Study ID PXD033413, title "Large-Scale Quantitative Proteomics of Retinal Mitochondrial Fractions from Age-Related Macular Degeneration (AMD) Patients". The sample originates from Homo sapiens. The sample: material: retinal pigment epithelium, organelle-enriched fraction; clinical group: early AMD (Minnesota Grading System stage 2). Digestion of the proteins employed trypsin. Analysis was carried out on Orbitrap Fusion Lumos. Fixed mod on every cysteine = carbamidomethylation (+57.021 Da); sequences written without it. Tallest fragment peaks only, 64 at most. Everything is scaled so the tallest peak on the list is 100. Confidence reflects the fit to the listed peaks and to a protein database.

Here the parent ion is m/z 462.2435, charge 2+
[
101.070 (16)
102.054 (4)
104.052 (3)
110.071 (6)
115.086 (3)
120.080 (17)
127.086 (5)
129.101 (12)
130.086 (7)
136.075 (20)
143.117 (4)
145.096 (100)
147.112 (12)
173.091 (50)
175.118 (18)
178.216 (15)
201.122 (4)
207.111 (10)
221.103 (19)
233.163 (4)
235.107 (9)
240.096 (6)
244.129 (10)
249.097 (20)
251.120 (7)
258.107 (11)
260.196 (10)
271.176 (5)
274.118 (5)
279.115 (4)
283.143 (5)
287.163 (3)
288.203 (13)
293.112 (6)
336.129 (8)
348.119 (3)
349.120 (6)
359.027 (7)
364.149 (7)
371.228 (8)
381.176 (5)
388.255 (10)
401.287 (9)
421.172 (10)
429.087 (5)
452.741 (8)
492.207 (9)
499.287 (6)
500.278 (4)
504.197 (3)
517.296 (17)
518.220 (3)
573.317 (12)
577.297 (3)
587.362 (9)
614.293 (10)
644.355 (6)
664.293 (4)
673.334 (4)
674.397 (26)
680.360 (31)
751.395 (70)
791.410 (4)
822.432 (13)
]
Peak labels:
y1: 147.112
y2: 260.196
y3: 388.255
y4: 517.296
y5: 680.360
y6: 751.395
y7: 822.432
b2: 173.091
b3: 244.129
b6: 664.293
y1-H2O: 129.101
y1-NH3: 130.086
y3-NH3: 371.228
y4-H2O: 499.287
b5-H2O: 518.220
a2: 145.096
int. AY-CO: 207.111
int. AY: 235.107
int. EQ-H2O: 240.096
int. EQ: 258.107
int. YE: 293.112
int. AYE: 364.149
int. YEQ: 421.172
int. AYEQ: 492.207
Q immonium: 101.070
E immonium: 102.054
Y immonium: 136.075
Putative peptide: TAAYEQLK (confidence 99%)
PTMs: none; Mass error: -3.8 ppm; Intensity explained: 62%; Protein: Phosphatidylinositol-3-phosphatase SAC1 (SACM1L, Q9NTJ5); Residues: 3-10; Taxon: Homo sapiens; Termini: one end was not made by the enzyme; Order not shown by the fragments: none